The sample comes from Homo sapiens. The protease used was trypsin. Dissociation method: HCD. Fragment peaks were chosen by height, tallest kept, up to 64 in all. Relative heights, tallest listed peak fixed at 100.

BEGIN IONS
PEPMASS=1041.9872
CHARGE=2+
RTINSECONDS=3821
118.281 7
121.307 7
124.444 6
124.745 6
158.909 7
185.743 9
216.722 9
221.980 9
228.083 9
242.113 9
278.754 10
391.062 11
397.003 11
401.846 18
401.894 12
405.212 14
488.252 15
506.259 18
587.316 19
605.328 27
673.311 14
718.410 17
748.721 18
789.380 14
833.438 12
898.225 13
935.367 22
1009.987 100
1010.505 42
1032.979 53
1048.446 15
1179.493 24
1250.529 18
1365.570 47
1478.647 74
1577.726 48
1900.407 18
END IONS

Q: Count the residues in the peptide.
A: Residue count: 18.

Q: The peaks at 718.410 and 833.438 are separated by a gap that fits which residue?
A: Peak-to-peak difference 115.028; matches aspartate (D), residue mass 115.027.

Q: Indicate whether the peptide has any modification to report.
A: Yes. To be listed: oxidation on M13.

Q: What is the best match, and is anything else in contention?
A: TGTFVVIDAMLDM(+15.99)MHTER
How sure: 95%
Not ruled out: TGTFVVIDAMLDMM(+15.99)HTER, 5%
Localization is not certain.

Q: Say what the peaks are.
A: 405.212 -> y3, 673.311 -> y5, 935.367 -> y7, 1048.446 -> y8, 1179.493 -> y9, 1250.529 -> y10, 1365.570 -> y11, 1478.647 -> y12, 1577.726 -> y13, 506.259 -> b5, 605.328 -> b6, 718.410 -> b7, 833.438 -> b8, 242.113 -> b3-H2O, 488.252 -> b5-H2O, 587.316 -> b6-H2O, 1009.987 -> precursor-CH4SO++, 1032.979 -> precursor-H2O++

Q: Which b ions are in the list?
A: b5, b6, b7 and b8.

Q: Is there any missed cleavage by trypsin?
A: No.

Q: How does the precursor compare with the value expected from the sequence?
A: m/z (calc) = 1041.9865; error = +0.7 ppm.